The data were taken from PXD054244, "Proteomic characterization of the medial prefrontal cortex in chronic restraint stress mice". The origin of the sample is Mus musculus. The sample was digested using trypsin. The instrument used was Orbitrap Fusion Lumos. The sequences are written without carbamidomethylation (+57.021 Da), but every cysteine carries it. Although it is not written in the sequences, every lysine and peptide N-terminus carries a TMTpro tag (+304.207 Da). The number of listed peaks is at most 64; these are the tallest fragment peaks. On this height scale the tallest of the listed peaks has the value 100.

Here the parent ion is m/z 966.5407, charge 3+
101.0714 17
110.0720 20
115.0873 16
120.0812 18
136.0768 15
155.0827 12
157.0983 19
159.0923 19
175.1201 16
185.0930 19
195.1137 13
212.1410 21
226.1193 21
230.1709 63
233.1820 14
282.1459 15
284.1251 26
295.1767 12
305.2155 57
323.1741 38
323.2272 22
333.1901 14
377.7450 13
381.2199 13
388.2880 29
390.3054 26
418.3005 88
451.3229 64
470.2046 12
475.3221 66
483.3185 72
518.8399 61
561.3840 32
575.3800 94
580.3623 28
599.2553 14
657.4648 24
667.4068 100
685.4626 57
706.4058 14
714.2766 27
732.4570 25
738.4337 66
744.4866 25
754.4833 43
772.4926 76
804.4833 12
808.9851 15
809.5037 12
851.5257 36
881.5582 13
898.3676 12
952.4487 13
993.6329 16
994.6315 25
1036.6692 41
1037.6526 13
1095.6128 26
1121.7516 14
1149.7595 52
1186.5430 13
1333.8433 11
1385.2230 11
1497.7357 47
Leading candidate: IKDALPSPGEWEDLASEK 99%
Modifications: only the fixed ones
Calculated monoisotopic mass: 2896.6004 Da
Mass error: -0.0 ppm
Bonds covered: 11 of 17
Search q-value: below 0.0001
Order not shown by the fragments: K2-D3, P6-S7, P8-E10, W11-D13
Peak identities:
mz,ion
159.0923,imm W
282.1459,int PSP
284.1251,int PGE
305.2155,intact tag
390.3054,a1
418.3005,b1
451.3229,y1
470.2046,int PGEW
483.3185,b3(2+)
518.8399,b4(2+)
575.3800,b5(2+)
580.3623,y2
667.4068,y3
714.2766,int PGEWED
732.4570,int KDAL
738.4337,y4
808.9851,b10(2+)
851.5257,y5
1036.6692,b4
1149.7595,b5
1333.8433,b7